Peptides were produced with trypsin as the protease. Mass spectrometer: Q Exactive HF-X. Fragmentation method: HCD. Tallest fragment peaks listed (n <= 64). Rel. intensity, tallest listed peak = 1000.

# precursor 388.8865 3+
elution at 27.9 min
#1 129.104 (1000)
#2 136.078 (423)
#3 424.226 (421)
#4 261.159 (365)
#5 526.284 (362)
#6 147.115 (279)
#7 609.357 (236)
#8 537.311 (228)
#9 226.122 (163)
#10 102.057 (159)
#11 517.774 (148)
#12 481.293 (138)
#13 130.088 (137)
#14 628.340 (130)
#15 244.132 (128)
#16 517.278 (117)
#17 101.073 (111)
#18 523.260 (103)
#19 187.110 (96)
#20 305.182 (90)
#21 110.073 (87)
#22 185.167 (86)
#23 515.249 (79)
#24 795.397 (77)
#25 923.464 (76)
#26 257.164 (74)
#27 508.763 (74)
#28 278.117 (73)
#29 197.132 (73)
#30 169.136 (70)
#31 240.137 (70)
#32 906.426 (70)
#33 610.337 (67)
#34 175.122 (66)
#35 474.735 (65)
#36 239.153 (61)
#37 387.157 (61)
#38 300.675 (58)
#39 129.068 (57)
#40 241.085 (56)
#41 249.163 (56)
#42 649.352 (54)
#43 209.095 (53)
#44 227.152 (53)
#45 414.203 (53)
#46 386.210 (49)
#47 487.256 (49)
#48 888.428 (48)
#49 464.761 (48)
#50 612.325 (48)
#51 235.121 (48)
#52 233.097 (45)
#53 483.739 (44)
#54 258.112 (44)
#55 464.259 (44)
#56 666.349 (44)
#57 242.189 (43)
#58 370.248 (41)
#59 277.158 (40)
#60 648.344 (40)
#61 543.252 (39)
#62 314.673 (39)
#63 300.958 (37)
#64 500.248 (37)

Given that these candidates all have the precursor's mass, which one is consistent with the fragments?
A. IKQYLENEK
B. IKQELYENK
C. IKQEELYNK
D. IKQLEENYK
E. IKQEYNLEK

C, that is, IKQEELYNK.

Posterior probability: 0.99
Ion assignments:
ion	m/z
immonium Q	101.073
immonium E	102.057
y1-18	129.104
y1-17	130.088
immonium Y	136.078
y1	147.115
b2	242.189
y2-17	244.132
int(LY-28)	249.163
int(KQ)	257.164
int(QE)	258.112
y2	261.159
int(LY)	277.158
int(YN)	278.117
b5^2	314.673
b3	370.248
int(KQE)	386.210
int(QEE)	387.157
y3	424.226
y8-18^2	517.278
y8-17^2	517.774
y8^2	526.284
y4	537.311
b5	628.340
y5-18	648.344
y5	666.349
y6	795.397
y7-17	906.426
y7	923.464